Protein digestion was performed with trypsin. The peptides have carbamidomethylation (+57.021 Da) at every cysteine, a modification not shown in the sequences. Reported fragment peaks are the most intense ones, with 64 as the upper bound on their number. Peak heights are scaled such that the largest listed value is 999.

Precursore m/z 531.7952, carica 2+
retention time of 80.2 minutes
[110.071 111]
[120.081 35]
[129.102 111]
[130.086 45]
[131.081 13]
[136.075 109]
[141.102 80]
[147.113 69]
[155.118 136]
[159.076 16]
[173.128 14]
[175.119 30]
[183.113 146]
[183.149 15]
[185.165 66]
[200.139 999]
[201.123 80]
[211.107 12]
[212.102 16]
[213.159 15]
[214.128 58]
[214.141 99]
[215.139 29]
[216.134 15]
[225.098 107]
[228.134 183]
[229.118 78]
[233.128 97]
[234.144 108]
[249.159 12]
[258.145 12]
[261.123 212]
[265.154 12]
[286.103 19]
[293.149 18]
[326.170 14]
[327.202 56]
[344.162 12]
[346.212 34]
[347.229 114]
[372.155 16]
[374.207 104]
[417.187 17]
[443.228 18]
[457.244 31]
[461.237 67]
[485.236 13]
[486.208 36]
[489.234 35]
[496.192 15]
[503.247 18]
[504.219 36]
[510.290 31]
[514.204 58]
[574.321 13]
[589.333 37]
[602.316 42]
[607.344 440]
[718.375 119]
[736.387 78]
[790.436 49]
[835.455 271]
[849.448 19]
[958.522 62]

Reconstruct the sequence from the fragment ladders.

Converting the precursor at m/z 531.7952 (2+) to neutral mass gives 1061.576 Da.

In the y series, reading runs from the C-terminus and begins at water plus a proton (19.018):
y1 147.113: +128.095 = K
y2 234.144: +87.031 = S
y3 347.229: +113.085 = L/I
y4 510.290: +163.061 = Y
y5 607.344: +97.054 = P
y6 736.387: +129.043 = E
y7 835.455: +99.068 = V
Spacing between the final y ion and MH+: 227.13 = a gap that could be A + R, or L/I + N, or Q + V

Reading the b ions from the N-terminus, with a proton (1.007) as the start:
b2 228.134: +227.127 = a gap that could be A + R, or L/I + N, or Q + V
b3 327.202: +99.068 = V

Reading, N- to C-terminus: <227.127>VEPYLSK (unresolved stretches are given as masses). Any L could be I.

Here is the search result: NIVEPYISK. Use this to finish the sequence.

227.127 = NI (calculated 227.127)
The peptide's calculated mass is 1061.576 Da.

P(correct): 99%
Annotation: 129.102 y1-H2O; 130.086 y1-NH3; 136.075 imm. Y; 147.113 y1; 173.128 int(IS-CO); 183.113 int(IS-H2O); 185.165 int(IV-CO); 200.139 a2; 201.123 int(IS); 211.107 b2-NH3; 213.159 int(IV); 216.134 y2-H2O; 228.134 b2; 229.118 int(VE); 233.128 int(PY-CO); 234.144 y2; 261.123 int(PY); 326.170 int(VEP); 327.202 b3; 347.229 y3; 374.207 int(PYI); 461.237 int(PYIS); 489.234 int(VEPY); 503.247 int(EPYI); 510.290 y4; 589.333 y5-H2O; 607.344 y5; 718.375 y6-H2O; 736.387 y6; 835.455 y7